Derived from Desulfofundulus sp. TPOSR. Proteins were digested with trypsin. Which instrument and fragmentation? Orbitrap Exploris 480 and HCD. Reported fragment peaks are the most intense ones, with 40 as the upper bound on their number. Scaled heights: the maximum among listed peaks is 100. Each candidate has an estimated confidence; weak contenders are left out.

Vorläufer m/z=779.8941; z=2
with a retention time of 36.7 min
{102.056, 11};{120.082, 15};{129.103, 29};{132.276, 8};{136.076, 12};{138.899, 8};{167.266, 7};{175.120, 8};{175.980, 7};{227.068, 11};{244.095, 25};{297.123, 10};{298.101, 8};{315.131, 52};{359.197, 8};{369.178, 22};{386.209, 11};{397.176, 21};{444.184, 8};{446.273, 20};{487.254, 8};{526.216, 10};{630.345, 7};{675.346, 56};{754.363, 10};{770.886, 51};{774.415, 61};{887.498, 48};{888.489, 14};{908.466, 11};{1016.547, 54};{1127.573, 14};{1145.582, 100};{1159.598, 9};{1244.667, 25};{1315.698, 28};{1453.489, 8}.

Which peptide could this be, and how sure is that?
* QDAVEELVNDSLAR [almost certain]

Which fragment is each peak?
102.056,E immonium
175.120,y1
227.068,b2-NH3
244.095,b2
297.123,b3-H2O
298.101,b3-NH3
315.131,b3
397.176,b4-NH3
446.273,y4
526.216,b5-NH3
675.346,y6
770.886,precursor-H2O^2+
774.415,y7
887.498,y8
1016.547,y9
1127.573,y10-H2O
1145.582,y10
1244.667,y11
1315.698,y12

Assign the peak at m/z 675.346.
m/z: 675.346 | Ion: y6 | Description: the last 6 residues (NDSLAR), charge 1+